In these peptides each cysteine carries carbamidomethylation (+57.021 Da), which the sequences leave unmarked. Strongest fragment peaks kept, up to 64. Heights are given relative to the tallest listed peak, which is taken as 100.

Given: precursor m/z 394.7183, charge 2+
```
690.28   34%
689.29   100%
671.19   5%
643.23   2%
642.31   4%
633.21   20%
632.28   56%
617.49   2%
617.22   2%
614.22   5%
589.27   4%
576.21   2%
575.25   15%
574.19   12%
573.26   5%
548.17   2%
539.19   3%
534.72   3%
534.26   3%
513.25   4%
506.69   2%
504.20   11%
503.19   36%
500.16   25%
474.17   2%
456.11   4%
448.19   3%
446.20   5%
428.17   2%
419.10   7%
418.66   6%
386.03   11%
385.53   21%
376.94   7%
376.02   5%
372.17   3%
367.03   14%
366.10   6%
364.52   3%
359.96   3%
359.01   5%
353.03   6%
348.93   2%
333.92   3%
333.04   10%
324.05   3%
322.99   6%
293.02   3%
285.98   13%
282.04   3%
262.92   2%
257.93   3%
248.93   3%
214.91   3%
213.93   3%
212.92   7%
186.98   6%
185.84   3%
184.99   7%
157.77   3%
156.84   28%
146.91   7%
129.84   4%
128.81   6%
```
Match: VGEGLWK
P(correct): 0.99
Alternatives: none in contention
Precursor mass error: -1.0 ppm | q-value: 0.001 | Precursor neutral mass: 787.422 Da | Order not fixed by the main ion series: none
Peak assignments: 146.91 = y1; 156.84 = b2; 257.93 = a3; 285.98 = b3; 333.04 = y2; 385.53 = prec-18^2; 446.20 = y3; 456.11 = b5; 503.19 = y4; 504.20 = y4 isotope; 632.28 = y5; 633.21 = y5 isotope; 642.31 = b6; 671.19 = y6-18; 689.29 = y6; 690.28 = y6 isotope

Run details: Sample: Rhizobium cf. leguminosarum. Sample details: material: whole cell lysate; treatment: sulfoquinovose. Protease used: trypsin. Recorded with CID fragmentation (instrument: LTQ Orbitrap Elite). Expect fragment mass errors of up to 0.5 m/z.